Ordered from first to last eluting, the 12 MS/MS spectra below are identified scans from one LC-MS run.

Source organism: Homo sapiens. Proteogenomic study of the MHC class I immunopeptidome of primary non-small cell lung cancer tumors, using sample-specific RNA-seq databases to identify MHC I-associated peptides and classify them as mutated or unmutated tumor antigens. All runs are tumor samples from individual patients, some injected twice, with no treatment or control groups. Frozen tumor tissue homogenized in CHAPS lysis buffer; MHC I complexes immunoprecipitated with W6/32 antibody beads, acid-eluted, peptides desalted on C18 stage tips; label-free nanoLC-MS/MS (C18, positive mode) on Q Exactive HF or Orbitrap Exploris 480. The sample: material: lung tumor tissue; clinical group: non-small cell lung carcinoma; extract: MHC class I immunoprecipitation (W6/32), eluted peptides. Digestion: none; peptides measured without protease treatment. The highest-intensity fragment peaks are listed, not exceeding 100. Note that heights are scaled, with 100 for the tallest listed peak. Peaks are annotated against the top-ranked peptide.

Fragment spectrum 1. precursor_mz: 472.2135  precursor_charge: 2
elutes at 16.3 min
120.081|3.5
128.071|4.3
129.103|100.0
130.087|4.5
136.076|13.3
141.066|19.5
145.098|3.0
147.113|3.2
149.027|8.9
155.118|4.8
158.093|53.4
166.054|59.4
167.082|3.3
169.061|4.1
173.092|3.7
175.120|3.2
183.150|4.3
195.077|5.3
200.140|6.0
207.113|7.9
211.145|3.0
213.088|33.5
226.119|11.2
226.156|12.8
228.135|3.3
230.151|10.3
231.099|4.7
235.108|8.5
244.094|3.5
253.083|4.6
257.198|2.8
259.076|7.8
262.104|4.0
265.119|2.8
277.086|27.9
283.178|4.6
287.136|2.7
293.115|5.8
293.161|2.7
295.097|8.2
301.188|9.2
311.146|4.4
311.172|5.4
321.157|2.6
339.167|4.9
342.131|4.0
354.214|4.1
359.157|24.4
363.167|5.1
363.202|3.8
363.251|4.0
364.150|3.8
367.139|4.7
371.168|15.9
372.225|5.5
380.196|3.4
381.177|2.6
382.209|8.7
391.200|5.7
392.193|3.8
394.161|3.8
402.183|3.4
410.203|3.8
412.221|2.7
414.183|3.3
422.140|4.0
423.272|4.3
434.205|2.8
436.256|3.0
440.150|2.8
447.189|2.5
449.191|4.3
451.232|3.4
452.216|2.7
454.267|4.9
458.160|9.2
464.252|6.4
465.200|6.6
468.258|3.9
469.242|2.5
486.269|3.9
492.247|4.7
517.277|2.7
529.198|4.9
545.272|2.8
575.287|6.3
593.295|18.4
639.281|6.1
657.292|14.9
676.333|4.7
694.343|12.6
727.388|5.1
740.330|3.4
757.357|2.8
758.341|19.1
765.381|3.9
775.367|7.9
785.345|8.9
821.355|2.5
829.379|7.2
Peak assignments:
imm(Y) 136.076
a2+ 158.093
y1+ 166.054
b2-NH3+ 169.061
y2-CH4SO+ 231.099
y2-H2O+ 277.086
int(ATK-H2O) 283.178
b3+ 287.136
y2+ 295.097
int(ATK) 301.188
int(KAY) 363.202
int(AYE) 364.150
int(ATKA) 372.225
b7-NH3++ 381.177
y3-CH4SO+ 394.161
y3-H2O+ 440.150
y3+ 458.160
int(TKAY) 464.252
y4-CH4SO+ 465.200
b5-H2O+ 468.258
b5-NH3+ 469.242
b5+ 486.269
int(KAYE) 492.247
y4+ 529.198
y5-CH4SO+ 593.295
y5-H2O+ 639.281
y5+ 657.292
y6-CH4SO+ 694.343
y6-H2O+ 740.330
y6+ 758.341
y7-CH4SO+ 765.381
y7+ 829.379
Top hit: NATKAYEM[+15.9949] (prob. 99%)
Calculated mass: 942.4117 Da
Cleavages seen: 7 of 7
Protein: Glycolipid transfer protein (GLTP, Q9NZD2)
Order taken from the database: none

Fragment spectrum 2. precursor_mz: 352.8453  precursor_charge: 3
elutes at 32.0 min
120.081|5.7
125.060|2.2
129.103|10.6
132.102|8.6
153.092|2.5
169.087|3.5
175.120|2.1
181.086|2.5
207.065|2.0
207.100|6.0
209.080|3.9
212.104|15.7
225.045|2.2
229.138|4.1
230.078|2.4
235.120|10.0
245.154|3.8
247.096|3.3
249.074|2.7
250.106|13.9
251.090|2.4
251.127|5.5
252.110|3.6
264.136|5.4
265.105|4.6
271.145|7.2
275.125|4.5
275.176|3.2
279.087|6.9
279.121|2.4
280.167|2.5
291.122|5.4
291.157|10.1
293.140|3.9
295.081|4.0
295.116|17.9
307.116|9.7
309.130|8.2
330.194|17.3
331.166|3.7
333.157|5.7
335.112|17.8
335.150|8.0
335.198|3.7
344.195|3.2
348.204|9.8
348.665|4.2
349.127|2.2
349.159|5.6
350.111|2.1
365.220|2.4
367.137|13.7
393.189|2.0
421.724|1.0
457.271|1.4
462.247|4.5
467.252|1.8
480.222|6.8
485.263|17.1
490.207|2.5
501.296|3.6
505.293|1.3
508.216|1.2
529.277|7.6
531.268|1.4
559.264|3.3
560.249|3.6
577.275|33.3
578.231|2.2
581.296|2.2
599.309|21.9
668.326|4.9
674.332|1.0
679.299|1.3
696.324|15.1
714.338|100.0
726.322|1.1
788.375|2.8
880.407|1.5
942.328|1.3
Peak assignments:
y1+ 132.102
b2+ 235.120
b3-H2O+ 330.194
b3+ 348.204
b6-H2O++ 348.665
b6-NH3++ 349.159
int(HND) 367.137
a4+ 457.271
int(PLHN) 462.247
b4-H2O+ 467.252
int(LHND) 480.222
b4+ 485.263
int(PLHND) 577.275
b5-H2O+ 581.296
b5+ 599.309
int(PLHNDP) 674.332
b6-H2O+ 696.324
b6+ 714.338
Top hit: HPLHNDPNL (prob. 99%)
Calculated mass: 1055.5148 Da
Cleavages seen: 6 of 8
Protein: Exosome RNA helicase MTR4 (MTREX, P42285)
Order taken from the database: H1-P2, P7-N8

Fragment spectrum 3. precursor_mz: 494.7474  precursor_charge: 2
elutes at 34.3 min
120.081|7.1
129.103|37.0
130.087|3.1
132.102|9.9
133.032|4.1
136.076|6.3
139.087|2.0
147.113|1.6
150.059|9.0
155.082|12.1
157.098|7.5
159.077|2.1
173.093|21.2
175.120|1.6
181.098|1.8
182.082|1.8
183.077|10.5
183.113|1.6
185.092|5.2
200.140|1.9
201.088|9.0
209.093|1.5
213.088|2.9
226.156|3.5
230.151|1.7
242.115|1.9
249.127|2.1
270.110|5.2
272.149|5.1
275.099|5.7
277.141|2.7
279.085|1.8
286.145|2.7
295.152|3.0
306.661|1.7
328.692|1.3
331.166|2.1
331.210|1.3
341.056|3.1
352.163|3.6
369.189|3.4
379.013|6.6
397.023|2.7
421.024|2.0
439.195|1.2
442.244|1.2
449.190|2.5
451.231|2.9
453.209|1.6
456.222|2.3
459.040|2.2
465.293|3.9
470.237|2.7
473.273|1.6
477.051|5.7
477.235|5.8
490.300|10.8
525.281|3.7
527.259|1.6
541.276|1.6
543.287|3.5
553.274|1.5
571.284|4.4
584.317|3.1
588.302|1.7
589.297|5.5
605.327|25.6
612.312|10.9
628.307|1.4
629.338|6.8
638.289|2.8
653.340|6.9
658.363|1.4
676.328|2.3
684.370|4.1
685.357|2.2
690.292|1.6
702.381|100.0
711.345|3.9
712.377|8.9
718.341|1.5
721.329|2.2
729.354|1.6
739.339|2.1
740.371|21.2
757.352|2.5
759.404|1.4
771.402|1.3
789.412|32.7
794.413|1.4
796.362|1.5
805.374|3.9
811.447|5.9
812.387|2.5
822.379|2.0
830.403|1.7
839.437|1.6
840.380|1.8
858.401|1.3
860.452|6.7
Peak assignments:
y1+ 150.059
a2+ 157.098
b2+ 185.092
y2+ 249.127
b6++ 306.661
a4+ 442.244
y8++ 451.231
b4-NH3+ 453.209
b4+ 470.237
b5+ 541.276
a6+ 584.317
b6+ 612.312
a7+ 712.377
b7+ 740.371
a8+ 811.447
b8+ 839.437
Top hit: SPERAAQVM (prob. 90%)
Calculated mass: 987.4808 Da
Cleavages seen: 7 of 8
Protein: Far upstream element-binding protein 3 (FUBP3, Q96I24)
Order taken from the database: E3-R4

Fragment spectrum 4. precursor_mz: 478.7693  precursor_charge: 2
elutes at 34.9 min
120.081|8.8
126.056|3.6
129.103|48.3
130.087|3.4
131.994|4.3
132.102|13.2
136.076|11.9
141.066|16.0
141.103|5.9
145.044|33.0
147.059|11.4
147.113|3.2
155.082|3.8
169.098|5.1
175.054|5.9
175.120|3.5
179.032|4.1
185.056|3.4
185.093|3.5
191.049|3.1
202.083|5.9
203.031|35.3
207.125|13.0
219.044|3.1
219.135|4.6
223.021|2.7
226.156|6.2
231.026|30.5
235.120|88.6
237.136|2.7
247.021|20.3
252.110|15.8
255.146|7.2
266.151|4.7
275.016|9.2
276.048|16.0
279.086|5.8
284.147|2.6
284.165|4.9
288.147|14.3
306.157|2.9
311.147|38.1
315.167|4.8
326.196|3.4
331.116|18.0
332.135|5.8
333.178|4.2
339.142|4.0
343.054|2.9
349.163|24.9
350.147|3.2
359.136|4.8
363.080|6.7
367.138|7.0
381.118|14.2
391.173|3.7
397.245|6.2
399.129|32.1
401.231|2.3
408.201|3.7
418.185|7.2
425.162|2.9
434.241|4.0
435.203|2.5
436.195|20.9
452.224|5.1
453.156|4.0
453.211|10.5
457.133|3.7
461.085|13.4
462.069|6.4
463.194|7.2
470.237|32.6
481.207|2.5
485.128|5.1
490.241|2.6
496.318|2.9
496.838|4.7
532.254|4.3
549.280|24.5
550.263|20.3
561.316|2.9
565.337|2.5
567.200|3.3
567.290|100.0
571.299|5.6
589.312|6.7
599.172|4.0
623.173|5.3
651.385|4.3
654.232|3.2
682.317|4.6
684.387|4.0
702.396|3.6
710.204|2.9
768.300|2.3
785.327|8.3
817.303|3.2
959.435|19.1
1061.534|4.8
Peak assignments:
a2+ 207.125
b2+ 235.120
y2-H2O+ 237.136
y2+ 255.146
b3-H2O+ 288.147
b3+ 306.157
y6++ 326.196
b5+ 490.241
a6+ 561.316
b6-H2O+ 571.299
b6+ 589.312
y6+ 651.385
b7-H2O+ 684.387
b7+ 702.396
Top hit: HPAPSVIVH (prob. 90%)
Calculated mass: 955.5240 Da
Cleavages seen: 5 of 8
Protein: Zinc finger and BTB domain-containing protein 4 (ZBTB4, Q9P1Z0)
Order taken from the database: H1-P2, P4-S5, V8-H9

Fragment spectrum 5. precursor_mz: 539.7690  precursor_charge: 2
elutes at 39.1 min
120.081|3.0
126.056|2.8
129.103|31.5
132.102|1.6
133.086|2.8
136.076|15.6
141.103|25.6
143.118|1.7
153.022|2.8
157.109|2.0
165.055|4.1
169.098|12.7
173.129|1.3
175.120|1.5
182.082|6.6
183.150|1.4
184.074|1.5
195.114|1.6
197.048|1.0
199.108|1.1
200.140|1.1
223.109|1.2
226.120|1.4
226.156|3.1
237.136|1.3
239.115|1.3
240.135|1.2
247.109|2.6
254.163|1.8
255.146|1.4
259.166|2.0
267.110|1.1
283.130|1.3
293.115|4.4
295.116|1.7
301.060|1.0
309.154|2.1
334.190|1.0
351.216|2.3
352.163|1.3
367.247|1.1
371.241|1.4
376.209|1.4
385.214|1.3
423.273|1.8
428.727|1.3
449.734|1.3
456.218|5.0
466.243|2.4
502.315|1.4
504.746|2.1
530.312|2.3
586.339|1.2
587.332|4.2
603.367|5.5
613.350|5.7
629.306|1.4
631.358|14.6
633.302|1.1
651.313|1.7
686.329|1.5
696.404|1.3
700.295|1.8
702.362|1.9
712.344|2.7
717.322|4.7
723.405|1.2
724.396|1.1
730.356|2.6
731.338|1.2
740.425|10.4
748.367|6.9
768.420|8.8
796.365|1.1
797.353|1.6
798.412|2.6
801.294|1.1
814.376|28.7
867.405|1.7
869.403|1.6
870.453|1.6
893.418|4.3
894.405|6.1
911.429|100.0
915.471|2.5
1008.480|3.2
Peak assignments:
imm(Y) 136.076
y1+ 182.082
b2-NH3+ 237.136
b2+ 254.163
y2-H2O+ 293.115
b3+ 367.247
a4+ 502.315
b4+ 530.312
a5+ 603.367
b5-H2O+ 613.350
b5+ 631.358
a6+ 740.425
b6+ 768.420
Top hit: RPLYTHEY (prob. 90%)
Calculated mass: 1077.5243 Da
Cleavages seen: 6 of 7
Protein: Translocation protein SEC62 (SEC62, Q99442)
Order taken from the database: R1-P2

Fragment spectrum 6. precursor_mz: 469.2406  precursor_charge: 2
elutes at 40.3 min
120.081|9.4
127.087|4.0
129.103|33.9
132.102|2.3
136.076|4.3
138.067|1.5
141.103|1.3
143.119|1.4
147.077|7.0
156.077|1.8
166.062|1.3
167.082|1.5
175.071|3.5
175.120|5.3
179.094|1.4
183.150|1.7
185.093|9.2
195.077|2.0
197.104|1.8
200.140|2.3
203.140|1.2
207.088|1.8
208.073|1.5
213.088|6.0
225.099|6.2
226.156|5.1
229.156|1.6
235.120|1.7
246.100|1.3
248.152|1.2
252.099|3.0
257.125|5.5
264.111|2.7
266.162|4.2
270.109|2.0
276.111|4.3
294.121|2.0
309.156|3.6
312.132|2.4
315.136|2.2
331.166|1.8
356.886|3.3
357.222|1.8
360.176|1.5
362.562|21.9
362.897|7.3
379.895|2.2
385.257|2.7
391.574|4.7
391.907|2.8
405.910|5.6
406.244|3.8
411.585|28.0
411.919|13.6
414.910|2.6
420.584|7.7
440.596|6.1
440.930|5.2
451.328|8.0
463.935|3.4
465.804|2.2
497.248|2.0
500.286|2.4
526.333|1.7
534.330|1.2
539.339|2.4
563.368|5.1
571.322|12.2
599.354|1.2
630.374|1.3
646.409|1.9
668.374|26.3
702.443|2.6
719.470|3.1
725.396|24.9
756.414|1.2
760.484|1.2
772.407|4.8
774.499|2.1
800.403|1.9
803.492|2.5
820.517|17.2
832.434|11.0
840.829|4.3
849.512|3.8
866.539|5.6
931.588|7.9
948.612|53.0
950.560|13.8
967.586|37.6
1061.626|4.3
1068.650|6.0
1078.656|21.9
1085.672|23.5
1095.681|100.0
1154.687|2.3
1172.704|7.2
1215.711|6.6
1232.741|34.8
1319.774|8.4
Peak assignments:
y1+ 132.102
a2+ 185.093
b2-H2O+ 195.077
b2+ 213.088
y2+ 229.156
b3-H2O+ 252.099
b3+ 270.109
y6+ 668.374
y7+ 725.396
Top hit: DPGEGRPPI (prob. 90%)
Calculated mass: 936.4665 Da
Cleavages seen: 4 of 8
Protein: Treslin (TICRR, Q7Z2Z1)
Order taken from the database: D1-P2, E4-P7

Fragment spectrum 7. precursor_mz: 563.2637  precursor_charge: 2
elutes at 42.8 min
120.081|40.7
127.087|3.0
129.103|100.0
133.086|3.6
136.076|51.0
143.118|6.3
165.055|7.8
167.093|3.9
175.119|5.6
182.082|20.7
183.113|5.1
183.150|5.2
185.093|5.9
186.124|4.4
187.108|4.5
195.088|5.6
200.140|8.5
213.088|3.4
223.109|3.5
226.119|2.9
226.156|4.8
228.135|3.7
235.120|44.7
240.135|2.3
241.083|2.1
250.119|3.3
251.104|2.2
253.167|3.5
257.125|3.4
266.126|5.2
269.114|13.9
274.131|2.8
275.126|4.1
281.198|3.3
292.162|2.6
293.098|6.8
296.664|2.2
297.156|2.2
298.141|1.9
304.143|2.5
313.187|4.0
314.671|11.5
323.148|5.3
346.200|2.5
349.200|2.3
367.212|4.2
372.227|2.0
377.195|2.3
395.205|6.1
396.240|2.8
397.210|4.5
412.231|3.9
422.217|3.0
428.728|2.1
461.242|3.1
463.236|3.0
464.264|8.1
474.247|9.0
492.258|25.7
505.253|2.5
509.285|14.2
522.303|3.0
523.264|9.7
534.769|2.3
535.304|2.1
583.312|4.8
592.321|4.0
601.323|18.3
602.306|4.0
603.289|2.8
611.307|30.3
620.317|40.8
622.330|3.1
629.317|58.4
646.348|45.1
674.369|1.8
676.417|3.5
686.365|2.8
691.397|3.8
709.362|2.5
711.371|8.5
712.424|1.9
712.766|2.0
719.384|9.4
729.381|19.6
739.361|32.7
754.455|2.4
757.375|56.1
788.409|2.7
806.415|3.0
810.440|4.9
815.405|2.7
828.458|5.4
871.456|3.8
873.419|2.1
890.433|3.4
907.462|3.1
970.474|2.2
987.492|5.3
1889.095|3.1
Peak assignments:
imm(F) 120.081
imm(Y) 136.076
y1+ 182.082
b2+ 226.156
b6+ 686.365
b7+ 815.405
Top hit: KPFANQEEY (prob. 85%)
Calculated mass: 1124.5138 Da
Cleavages seen: 4 of 8
Protein: Peroxisomal carnitine O-octanoyltransferase (CROT, Q9UKG9)
Order taken from the database: K1-P2, F3-Q6
Further peaks fit a co-eluting peptide: HPSLGHQVSY, charge 2, m/z 562.78; its peaks: b2+ 235.120, y2+ 269.114, b5+ 492.258, b6+ 629.317, b7+ 757.375, y8+ 890.433, y9+ 987.492

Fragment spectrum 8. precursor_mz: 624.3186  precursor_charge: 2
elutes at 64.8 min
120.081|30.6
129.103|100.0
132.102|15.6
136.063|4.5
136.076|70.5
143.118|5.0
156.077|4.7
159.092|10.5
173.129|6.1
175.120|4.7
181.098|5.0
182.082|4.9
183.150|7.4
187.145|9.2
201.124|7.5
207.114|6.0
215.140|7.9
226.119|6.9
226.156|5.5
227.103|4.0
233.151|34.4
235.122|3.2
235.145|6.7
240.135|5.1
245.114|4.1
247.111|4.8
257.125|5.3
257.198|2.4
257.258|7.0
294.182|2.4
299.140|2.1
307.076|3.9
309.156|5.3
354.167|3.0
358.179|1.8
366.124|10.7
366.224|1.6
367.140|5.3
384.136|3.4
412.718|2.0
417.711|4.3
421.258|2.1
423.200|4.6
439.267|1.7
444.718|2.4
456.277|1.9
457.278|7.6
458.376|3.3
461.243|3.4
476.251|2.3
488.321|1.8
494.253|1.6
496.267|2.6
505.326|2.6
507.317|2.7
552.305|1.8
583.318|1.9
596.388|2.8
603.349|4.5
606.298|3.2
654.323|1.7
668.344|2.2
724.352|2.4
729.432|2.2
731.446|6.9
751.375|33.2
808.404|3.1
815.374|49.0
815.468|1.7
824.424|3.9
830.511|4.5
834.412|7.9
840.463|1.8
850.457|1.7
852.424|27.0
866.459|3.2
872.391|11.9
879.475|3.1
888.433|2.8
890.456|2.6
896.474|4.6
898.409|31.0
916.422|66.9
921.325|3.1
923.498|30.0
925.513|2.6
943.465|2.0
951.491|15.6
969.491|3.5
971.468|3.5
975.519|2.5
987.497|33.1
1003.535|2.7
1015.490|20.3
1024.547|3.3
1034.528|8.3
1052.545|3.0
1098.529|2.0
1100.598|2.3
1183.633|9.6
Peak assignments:
y1+ 132.102
b2-CH4SO+ 181.098
y2-H2O+ 215.140
y2+ 233.151
b3-CH4SO+ 294.182
b3+ 358.179
b4-H2O+ 496.267
b7-CH4SO+ 751.375
b7+ 815.374
b8-CH4SO+ 852.424
a8+ 888.433
y8+ 890.456
b8-H2O+ 898.409
b8+ 916.422
b9-CH4SO+ 951.491
a9+ 987.497
b9+ 1015.490
b10-CH4SO+ 1052.545
b10-H2O+ 1098.529
y10+ 1100.598
Top hit: M[+15.9949]PIREGDTVTL (prob. 99%)
Calculated mass: 1246.6227 Da
Cleavages seen: 6 of 10
Protein: B-cell receptor CD22 (CD22, P20273)
Order taken from the database: P2-I3, R4-D7

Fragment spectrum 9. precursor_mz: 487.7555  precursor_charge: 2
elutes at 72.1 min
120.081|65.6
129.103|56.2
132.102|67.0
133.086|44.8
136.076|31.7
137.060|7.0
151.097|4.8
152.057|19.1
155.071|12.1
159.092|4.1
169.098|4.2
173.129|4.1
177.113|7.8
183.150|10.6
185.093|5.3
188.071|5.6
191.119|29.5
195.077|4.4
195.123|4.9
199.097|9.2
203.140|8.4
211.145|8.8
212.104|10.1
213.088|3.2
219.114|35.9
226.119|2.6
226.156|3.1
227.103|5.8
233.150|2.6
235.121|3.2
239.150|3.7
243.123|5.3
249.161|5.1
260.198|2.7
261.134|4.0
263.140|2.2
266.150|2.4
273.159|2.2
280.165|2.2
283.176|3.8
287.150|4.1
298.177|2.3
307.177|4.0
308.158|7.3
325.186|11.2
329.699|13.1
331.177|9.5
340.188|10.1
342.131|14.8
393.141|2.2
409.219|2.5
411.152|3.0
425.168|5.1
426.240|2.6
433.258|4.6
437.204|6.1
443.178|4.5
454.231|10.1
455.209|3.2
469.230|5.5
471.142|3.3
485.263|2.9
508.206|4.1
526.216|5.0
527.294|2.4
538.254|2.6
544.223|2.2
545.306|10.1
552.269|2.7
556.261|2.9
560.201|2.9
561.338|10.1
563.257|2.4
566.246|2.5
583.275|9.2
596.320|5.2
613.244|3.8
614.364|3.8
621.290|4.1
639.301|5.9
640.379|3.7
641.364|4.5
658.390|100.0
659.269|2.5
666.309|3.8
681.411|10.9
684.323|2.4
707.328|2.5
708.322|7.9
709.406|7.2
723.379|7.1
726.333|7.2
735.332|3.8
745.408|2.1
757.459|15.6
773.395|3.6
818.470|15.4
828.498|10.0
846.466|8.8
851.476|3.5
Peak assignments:
y1+ 132.102
a2+ 183.150
b2+ 211.145
b3+ 340.188
b4-H2O+ 437.204
b5-H2O+ 538.254
b5+ 556.261
b6-H2O+ 639.301
b7-H2O+ 726.333
Top hit: LPEDTTSVL (prob. 90%)
Calculated mass: 973.4968 Da
Cleavages seen: 4 of 8
Protein: Protein furry homolog-like (FRYL, O94915)
Order taken from the database: L1-P2, D4-T5, T6-V8

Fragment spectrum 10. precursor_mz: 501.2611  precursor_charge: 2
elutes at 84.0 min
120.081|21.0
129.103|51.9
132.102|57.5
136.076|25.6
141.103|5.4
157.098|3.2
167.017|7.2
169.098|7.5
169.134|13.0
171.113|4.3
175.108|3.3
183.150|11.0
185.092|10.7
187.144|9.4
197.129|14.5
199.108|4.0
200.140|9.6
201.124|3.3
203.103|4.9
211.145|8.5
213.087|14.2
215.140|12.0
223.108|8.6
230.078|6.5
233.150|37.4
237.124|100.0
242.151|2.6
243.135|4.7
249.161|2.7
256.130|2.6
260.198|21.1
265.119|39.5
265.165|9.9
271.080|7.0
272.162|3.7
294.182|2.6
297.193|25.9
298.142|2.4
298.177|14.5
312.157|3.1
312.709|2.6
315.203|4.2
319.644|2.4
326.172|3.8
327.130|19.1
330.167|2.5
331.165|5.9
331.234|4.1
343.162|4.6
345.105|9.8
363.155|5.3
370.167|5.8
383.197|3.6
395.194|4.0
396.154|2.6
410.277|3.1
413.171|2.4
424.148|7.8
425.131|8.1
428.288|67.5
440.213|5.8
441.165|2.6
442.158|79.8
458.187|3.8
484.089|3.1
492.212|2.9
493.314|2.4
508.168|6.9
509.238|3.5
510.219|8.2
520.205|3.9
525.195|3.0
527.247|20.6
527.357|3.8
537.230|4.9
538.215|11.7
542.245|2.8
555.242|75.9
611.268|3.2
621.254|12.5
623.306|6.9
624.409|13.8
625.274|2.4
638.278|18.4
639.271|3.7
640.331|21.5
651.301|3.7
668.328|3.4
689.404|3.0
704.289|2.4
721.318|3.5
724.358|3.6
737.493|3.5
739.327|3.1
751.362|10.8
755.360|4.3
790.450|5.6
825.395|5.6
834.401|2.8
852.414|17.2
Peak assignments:
y1+ 132.102
a2+ 183.150
b2+ 211.145
y2-H2O+ 215.140
y2+ 233.150
a3+ 298.177
int(DLT-H2O) 312.157
b3+ 326.172
int(PDN) 327.130
int(DLT) 330.167
int(NDL) 343.162
int(DND) 345.105
b4+ 440.213
int(PDND) 442.158
int(DNDL) 458.187
a5+ 527.247
b5-H2O+ 537.230
b5-NH3+ 538.215
b5+ 555.242
a6+ 640.331
b6-NH3+ 651.301
b6+ 668.328
b7-H2O+ 751.362
b8-H2O+ 852.414
Top hit: LPDNDLTTL (prob. 99%)
Calculated mass: 1000.5077 Da
Cleavages seen: 7 of 8
Protein: Erbin (ERBIN, Q96RT1)
Order taken from the database: L1-P2

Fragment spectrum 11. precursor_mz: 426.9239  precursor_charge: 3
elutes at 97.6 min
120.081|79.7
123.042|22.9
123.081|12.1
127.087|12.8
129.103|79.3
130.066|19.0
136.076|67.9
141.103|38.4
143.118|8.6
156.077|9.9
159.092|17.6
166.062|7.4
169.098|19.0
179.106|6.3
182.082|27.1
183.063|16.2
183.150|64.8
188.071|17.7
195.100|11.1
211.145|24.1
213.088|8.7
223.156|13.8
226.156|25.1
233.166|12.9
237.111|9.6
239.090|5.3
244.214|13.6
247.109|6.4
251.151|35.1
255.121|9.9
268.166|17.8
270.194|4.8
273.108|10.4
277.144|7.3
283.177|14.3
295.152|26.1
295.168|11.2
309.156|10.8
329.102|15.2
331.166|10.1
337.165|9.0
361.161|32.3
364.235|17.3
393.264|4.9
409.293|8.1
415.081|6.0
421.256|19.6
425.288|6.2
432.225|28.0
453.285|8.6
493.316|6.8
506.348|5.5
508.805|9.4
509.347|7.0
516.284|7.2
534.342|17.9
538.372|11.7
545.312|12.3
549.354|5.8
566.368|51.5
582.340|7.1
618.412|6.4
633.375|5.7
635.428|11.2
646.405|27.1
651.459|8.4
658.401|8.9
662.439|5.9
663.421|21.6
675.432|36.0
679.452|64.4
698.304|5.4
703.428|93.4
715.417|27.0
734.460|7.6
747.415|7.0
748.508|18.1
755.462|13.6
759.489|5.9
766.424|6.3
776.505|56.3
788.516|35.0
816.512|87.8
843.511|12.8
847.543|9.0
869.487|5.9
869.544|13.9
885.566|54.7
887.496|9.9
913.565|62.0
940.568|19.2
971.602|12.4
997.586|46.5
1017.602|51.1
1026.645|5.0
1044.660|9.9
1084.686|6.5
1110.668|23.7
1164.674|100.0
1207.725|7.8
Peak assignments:
imm(Y) 136.076
a2+ 141.103
b2+ 169.098
y1+ 182.082
y2+ 295.168
y3+ 432.225
y4+ 545.312
b11++ 549.354
y5+ 658.401
y6+ 715.417
b8+ 734.460
y7+ 843.511
b9+ 847.543
y8+ 940.568
y9+ 997.586
y10+ 1110.668
y11+ 1207.725
Top hit: APLGPKGLIHLY (prob. 99%)
Calculated mass: 1277.7496 Da
Cleavages seen: 11 of 11
Protein: Amyloid beta precursor protein binding family B member 1 (APBB1, O00213)
Order taken from the database: none

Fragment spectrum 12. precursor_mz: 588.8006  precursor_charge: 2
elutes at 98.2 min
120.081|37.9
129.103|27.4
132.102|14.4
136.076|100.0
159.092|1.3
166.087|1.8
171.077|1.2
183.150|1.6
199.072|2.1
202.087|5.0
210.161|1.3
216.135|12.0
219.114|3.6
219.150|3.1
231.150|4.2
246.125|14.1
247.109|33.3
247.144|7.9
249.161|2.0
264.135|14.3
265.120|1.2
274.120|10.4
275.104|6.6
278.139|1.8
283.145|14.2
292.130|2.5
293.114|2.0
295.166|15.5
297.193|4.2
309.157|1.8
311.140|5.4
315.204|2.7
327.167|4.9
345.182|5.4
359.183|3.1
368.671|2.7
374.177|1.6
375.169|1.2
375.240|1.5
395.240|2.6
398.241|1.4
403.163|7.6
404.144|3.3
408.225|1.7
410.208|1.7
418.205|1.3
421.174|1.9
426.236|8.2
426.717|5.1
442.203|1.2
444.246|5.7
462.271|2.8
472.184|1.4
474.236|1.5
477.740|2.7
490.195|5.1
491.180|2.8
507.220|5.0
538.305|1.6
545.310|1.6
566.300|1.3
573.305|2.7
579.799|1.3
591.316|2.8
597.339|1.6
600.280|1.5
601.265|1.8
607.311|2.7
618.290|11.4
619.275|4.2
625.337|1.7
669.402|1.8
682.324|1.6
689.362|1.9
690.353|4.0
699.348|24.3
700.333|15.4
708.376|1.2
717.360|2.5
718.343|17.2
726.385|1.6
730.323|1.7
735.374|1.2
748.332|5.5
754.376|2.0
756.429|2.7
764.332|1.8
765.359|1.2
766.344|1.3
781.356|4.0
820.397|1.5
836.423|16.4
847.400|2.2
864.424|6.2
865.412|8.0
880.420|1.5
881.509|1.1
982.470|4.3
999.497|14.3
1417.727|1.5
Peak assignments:
imm(F) 120.081
y1+ 132.102
imm(Y) 136.076
int(SK) 216.135
int(VF-CO) 219.150
int(VF) 247.144
a2+ 264.135
int(YE-CO) 265.120
b2-H2O+ 274.120
b2-NH3+ 275.104
int(FY-CO) 283.145
b2+ 292.130
int(YE) 293.114
y2+ 295.166
int(SKV-H2O) 297.193
int(FY) 311.140
int(SKV) 315.204
b6-H2O++ 359.183
int(KVF) 375.240
b3-H2O+ 403.163
b3-NH3+ 404.144
int(VFY) 410.208
b3+ 421.174
int(ESKV) 444.246
int(SKVF) 462.271
b4-H2O+ 490.195
b4-NH3+ 491.180
int(KVFY) 538.305
p-H2O++ 579.799
b5-H2O+ 618.290
b5-NH3+ 619.275
y5+ 669.402
b6-H2O+ 717.360
b6-NH3+ 718.343
b6+ 735.374
y6+ 756.429
b7-H2O+ 864.424
b7-NH3+ 865.412
Top hit: QYESKVFYL (prob. 99%)
Calculated mass: 1175.5863 Da
Cleavages seen: 6 of 8
Order taken from the database: Q1-Y2, K5-V6